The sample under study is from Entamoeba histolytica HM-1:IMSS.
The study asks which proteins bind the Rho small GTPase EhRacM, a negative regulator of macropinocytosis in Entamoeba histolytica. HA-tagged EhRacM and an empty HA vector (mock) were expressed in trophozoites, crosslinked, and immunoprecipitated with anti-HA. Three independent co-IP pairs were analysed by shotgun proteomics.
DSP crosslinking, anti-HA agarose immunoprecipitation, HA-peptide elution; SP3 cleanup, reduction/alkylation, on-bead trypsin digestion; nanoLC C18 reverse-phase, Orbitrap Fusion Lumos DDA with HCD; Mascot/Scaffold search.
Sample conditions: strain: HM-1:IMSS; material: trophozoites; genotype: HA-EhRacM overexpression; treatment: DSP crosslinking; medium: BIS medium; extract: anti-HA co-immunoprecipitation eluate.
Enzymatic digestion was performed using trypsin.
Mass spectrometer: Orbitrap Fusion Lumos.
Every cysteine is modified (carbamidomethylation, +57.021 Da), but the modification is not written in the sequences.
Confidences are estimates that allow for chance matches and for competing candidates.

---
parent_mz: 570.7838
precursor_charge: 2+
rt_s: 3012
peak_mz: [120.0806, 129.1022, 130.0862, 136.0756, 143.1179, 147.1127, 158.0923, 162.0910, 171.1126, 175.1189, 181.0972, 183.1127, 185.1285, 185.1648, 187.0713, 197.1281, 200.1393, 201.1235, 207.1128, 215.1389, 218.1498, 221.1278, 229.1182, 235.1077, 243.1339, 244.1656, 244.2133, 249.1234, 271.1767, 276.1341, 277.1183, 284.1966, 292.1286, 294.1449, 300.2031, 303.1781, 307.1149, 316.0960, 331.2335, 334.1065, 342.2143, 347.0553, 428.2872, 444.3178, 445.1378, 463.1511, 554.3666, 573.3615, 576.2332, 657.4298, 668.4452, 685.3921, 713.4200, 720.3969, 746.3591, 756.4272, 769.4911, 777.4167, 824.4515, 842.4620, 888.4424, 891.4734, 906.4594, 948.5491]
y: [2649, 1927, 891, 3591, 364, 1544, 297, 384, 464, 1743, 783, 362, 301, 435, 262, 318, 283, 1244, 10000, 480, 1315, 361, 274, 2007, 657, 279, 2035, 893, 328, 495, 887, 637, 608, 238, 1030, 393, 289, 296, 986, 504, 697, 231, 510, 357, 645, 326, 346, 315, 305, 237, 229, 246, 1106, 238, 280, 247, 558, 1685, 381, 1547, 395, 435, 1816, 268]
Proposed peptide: SFEGM(ox)EILAK
Match probability: 99%
Alternatives: nothing close
Modifications: oxidation on M5 | Theoretical neutral mass: 1139.5533 Da | Precursor error: -0.2 ppm | Matched intensity: 62% | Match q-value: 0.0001 | Residues whose order the peaks leave open: S1-F2
Peak assignments: y1 at 147.1127, y2 at 218.1498, y3 at 331.2335, y4 at 444.3178, y5 at 573.3615, y6 at 720.3969, y7 at 777.4167, y8 at 906.4594, b2 at 235.1077, y1-H2O at 129.1022, y1-NH3 at 130.0862, y2-H2O at 200.1393, y2-NH3 at 201.1235, y7-CH4SO at 713.4200, y8-CH4SO at 842.4620, y8-H2O at 888.4424, a2 at 207.1128, internal LA at 185.1285, internal EG at 187.0713, internal EI-CO at 215.1389, internal EI at 243.1339, internal FE-CO at 249.1234, internal FE at 277.1183, internal EGM(ox)-H2O at 316.0960, internal EGM(ox) at 334.1065, internal EGM(ox)E at 463.1511, immonium F at 120.0806